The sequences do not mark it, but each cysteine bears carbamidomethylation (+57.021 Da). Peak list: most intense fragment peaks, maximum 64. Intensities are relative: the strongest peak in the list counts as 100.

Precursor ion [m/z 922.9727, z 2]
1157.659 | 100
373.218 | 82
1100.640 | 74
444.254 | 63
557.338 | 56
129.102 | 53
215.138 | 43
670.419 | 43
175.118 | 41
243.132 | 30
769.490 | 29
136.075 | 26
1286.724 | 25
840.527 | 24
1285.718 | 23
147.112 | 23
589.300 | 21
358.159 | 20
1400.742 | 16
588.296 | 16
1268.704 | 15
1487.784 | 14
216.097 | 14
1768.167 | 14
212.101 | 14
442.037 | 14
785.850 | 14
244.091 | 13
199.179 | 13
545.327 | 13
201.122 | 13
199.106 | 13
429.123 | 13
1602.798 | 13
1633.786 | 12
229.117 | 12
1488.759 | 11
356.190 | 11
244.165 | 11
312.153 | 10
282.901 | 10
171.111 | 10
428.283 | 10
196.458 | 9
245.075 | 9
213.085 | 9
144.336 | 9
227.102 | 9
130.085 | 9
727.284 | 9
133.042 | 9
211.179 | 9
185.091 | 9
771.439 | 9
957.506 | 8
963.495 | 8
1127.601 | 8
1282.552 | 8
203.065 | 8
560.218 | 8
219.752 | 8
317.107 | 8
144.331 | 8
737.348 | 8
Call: IEDSDQGPYAVILAPTR
Estimated confidence: 99%
Next best: nothing close
Chemical formula: C81H129N21O28 | Calculated monoisotopic mass: 1843.9316 Da | Error: -0.4 ppm | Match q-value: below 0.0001 | Measured neutral mass: 1843.931 Da
Identified fragments: 136.08 Y immonium; 171.11 int(AV); 175.12 y1; 199.11 int(PT); 203.07 int(DS); 215.14 a2; 216.10 int(DQ-28); 243.13 b2; 244.09 int(DQ); 245.08 int(ED); 356.19 y3-17; 358.16 b3; 373.22 y3; 444.25 y4; 557.34 y5; 560.22 b5; 670.42 y6; 727.28 b7-18; 769.49 y7; 840.53 y8; 1100.64 y10; 1157.66 y11; 1268.70 y12-17; 1285.72 y12; 1286.72 y12+i; 1400.74 y13; 1487.78 y14; 1602.80 y15

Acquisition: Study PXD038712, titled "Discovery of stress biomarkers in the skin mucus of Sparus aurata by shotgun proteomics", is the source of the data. The sample was sourced from Sparus aurata. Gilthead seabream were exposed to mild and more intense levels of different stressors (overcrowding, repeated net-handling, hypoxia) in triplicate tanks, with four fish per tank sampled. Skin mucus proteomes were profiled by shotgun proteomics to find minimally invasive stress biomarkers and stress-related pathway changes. The sample: material: skin mucus; treatment: hypoxia. Digestion: trypsin. Which instrument? Q Exactive.